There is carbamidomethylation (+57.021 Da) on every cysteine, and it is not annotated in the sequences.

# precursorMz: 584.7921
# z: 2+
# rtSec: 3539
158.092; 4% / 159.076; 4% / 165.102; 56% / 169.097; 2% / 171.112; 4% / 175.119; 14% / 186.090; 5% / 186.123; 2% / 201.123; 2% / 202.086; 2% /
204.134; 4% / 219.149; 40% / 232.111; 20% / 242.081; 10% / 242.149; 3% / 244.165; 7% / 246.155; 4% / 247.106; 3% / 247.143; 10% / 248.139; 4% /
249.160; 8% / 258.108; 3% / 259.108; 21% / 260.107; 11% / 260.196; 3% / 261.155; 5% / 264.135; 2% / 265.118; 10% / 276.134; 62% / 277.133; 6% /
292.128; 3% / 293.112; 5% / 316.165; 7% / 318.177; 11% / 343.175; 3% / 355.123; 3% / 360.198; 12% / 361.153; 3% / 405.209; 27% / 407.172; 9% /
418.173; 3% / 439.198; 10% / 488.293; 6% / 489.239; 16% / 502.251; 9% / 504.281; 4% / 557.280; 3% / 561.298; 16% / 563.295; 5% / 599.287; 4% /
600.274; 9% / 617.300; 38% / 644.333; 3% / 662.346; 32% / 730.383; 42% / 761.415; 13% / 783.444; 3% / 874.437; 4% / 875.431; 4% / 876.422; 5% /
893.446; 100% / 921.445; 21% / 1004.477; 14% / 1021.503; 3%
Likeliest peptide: FQYIQENAR
Est. probability: 0.99
Modifications: none | Chemical formula: C52H77N15O16 | Matched intensity: 50% | Bonds covered: 8 of 8 | Protein: DNA topoisomerase 4 subunit B (parE, Q5LU07) | Location: 637-645 | Organism: Ruegeria pomeroyi | Observed mass: 1167.570 Da | Residues whose order the peaks leave open: none
Fragment assignments:
158.092,y1-NH3
175.119,y1
242.149,internal IQ
246.155,y2
248.139,a2
258.108,internal QE
259.108,b2-NH3
264.135,internal QY-CO
276.134,b2
292.128,internal QY
343.175,y3-NH3
360.198,y3
439.198,b3
489.239,y4
502.251,y8-H2O 2+
599.287,y5-H2O
600.274,y5-NH3
617.300,y5
730.383,y6
875.431,y7-H2O
876.422,y7-NH3
893.446,y7
1004.477,y8-NH3
1021.503,y8
Further peaks fit a co-eluting peptide: FVCVTGVSGGGK, charge 2, m/z 584.29; its peaks: y2 204.134, b2 247.143, y3 261.155, y4 318.177, y5 405.209, b3 407.172, y7 561.298, y8 662.346, y9 761.415, y10 921.445

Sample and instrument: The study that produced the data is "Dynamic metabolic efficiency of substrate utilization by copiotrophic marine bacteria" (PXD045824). The study covers Alteromonas macleodii and Ruegeria pomeroyi DSS-3. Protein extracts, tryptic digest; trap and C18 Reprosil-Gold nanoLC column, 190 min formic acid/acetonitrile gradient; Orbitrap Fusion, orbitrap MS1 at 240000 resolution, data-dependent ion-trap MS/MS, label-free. Sample details: strain: DSS-3; material: cells; medium: acetate. Proteins were proteolysed with trypsin. For these measurements the instrument was Orbitrap Fusion.